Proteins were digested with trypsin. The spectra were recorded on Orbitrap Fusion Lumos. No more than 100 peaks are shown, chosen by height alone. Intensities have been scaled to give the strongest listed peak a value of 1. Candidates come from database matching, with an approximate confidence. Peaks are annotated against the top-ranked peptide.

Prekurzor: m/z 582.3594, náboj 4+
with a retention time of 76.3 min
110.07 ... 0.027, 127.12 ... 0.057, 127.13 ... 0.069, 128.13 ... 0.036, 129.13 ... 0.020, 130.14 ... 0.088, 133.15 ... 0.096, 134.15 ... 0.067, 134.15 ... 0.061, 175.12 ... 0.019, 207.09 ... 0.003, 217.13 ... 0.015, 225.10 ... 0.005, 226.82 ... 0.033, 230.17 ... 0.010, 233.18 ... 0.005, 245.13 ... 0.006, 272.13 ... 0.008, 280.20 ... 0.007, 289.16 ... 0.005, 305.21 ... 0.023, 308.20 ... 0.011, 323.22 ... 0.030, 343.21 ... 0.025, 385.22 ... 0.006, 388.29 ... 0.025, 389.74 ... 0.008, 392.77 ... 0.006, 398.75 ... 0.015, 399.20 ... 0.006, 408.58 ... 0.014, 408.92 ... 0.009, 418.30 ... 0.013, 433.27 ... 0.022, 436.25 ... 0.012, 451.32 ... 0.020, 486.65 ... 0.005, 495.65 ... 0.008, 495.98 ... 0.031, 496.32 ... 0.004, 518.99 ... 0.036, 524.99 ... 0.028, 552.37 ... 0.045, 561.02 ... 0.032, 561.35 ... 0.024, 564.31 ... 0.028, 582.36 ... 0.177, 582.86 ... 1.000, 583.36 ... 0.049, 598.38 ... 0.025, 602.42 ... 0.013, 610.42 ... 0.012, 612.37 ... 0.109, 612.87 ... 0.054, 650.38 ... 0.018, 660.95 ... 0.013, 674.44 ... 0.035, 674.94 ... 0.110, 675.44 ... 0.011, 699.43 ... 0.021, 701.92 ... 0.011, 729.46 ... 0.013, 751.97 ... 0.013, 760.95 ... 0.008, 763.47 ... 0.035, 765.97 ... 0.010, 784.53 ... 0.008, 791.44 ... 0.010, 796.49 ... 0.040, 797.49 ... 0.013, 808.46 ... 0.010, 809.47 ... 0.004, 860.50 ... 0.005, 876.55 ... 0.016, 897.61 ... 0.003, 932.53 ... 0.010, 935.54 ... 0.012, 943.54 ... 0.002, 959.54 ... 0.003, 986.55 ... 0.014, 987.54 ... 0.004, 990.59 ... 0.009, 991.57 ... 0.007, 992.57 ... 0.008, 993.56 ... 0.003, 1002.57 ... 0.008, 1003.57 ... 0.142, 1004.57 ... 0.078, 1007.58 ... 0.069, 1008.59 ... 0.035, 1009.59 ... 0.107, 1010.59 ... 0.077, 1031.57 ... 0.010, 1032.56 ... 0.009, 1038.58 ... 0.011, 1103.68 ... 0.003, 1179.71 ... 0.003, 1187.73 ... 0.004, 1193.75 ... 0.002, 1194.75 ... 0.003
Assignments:
451.32 y1 +K[+304.2071]
552.37 y2 +T
699.43 y3 +F
796.49 y4 +P
398.75 y4 2+
1103.68 y7 +PPL
433.27 b1 +[+304.2071]-Q
564.31 b2 +M
791.44 b4 +LN
612.37 b5 2+ +K[+304.2071]
765.97 b8 2+ +PPL
389.74 y4-H2O 2+
582.36 prec 4+
308.20 internal-PPL
305.21 intact tag
127.12 reporter ion
127.13 reporter ion
128.13 reporter ion
129.13 reporter ion
130.14 reporter ion
133.15 reporter ion
134.15 reporter ion
134.15 reporter ion
612.87 b5 2+ iso1
797.49 y4 iso1
Rank 1: [+304.2071]-QMLNK[+304.2071]PPLPFTK[+304.2071] (99%)
Modified residues: a TMTpro tag on the N-terminus, a TMTpro tag on K5 and a TMTpro tag on K12
Calculated monoisotopic mass: 2325.4064 Da
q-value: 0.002
Observed mass: 2325.408 Da
Order not shown by the fragments: L3-N4, P6-L8